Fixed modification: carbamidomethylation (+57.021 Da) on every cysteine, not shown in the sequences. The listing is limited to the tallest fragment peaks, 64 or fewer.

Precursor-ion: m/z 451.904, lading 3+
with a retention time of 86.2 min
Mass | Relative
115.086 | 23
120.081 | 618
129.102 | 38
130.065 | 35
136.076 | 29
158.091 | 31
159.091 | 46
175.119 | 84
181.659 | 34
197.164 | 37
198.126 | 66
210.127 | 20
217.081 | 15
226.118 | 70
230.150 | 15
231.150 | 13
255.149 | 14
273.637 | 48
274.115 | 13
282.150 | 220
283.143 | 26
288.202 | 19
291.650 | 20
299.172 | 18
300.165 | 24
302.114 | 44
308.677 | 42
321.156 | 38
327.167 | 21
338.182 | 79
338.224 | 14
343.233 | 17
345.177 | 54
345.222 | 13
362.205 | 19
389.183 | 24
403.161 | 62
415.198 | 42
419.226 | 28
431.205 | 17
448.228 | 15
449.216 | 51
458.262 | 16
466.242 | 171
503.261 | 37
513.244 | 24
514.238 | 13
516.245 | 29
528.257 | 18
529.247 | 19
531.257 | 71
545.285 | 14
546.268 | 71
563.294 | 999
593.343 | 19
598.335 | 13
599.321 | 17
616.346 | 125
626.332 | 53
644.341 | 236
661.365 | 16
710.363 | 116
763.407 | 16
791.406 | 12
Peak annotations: y1 +R 175.119; y2 +Y 338.182; y3 +Q 466.242; y4 +P 563.294; y4 2+ 282.150; y5 +F 710.363; b2 +KT 230.150; b3 +D 345.177; b4 +W 531.257; b5 +L 644.341; b6 +F 791.406; y1-NH3 158.091; y2-NH3 321.156; y3-H2O 448.228; y3-NH3 449.216; y4-H2O 545.285; y4-NH3 546.268; y4-NH3 2+ 273.637; b3-H2O 327.167; b4-H2O 513.244; b5-H2O 626.332; a4 503.261; a5 616.346; int(TD) 217.081; int(PQ) 226.118; int(DW) 302.114; int(PQY) 389.183; int(TDW) 403.161; int(DWL) 415.198; int(TDWL) 516.245; Imm-F 120.081; Imm-Y 136.076; Imm-W 159.091
Peptide: KTDWLFPQYR (prob. 0.99)
Calculated mass: 1352.6877 Da
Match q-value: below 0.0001
Source protein: 3-methyl-2-oxobutanoate dehydrogenase subunit alpha (bkdA, P9WIS3)
Residues: 92-101
Taxon: Mycobacterium tuberculosis
Order not shown by the fragments: K1-T2

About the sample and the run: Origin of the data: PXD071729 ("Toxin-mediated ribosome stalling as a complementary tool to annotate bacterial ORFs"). Organism(s): Mycobacterium tuberculosis H37Rv. The proteins were cleaved with trypsin. Recorded on Orbitrap Eclipse.